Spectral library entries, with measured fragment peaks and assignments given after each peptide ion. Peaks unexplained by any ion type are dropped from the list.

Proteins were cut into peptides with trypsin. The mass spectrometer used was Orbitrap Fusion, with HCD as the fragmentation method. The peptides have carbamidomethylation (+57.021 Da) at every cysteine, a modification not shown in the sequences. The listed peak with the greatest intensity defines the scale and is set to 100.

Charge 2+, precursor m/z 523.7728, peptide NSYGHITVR
110.071, 25 <imm(H)>; 136.076, 50 <imm(Y)>; 158.092, 4 <y1-17>
173.128, 7 <TV-28 internal>; 174.087, 30 <a2>; 175.119, 32 <y1>
195.087, 6 <GH internal>; 197.128, 6 <IT-18 internal>; 201.123, 8 <TV internal>
202.082, 28 <b2>; 215.139, 6 <IT internal>; 274.187, 9 <y2>
313.192, 27 <y5^2>; 341.703, 23 <y6^2>; 347.135, 9 <b3-18>
358.151, 5 <YGH internal>; 365.145, 11 <b3>; 375.235, 37 <y3>
414.721, 5 <y7-17^2>; 423.235, 39 <y7^2>; 457.745, 7 <y8-18^2>
466.751, 41 <y8^2>; 488.319, 38 <y4>; 514.767, 15 <prec-18^2>
515.260, 38 <prec-17^2>; 559.225, 8 <b5>; 625.377, 27 <y5>
682.398, 100 <y6>; 845.461, 58 <y7>
Chance of being right: 0.99

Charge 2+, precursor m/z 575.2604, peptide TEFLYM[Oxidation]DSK
120.081, 41 <imm(F)>; 129.102, 33 <y1-18>; 130.086, 13 <y1-17>
136.076, 40 <imm(Y)>; 147.113, 28 <y1>; 203.102, 100 <a2>
231.097, 98 <b2>; 234.145, 18 <y2>; 349.171, 13 <y3>
378.166, 23 <b3>; 496.206, 13 <y4>; 595.271, 15 <y5-64>
659.270, 44 <y5>; 708.357, 10 <y6-64>; 772.354, 31 <y6>
855.422, 35 <y7-64>; 919.421, 61 <y7>
Chance of being right: 0.99

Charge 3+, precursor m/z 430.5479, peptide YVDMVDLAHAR
136.076, 100 <imm(Y)>; 175.119, 15 <y1>; 235.144, 39 <a2>
246.156, 6 <y2>; 263.139, 4 <b2>; 346.143, 4 <VDM internal>
383.215, 10 <y3>; 454.251, 13 <y4>; 567.335, 15 <y5>
682.361, 22 <y6>; 781.429, 11 <y7>
Chance of being right: 0.99